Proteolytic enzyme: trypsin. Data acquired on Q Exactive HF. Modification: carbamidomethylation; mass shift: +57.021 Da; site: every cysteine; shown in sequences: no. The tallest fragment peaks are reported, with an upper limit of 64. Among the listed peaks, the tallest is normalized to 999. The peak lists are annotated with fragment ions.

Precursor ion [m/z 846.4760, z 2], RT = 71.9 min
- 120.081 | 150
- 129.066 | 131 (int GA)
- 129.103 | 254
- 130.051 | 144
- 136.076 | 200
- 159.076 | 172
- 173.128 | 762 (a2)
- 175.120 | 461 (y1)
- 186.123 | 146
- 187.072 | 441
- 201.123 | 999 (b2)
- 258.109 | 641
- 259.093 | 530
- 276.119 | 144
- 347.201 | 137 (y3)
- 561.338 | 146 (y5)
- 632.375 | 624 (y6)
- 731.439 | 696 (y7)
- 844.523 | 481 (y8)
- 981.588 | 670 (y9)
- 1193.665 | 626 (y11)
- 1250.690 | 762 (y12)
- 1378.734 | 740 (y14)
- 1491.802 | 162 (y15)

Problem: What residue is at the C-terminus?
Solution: It is arginine (R).

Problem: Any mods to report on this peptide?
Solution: No.

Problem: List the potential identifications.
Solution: SILGAGPDHLVATITAR [near certain]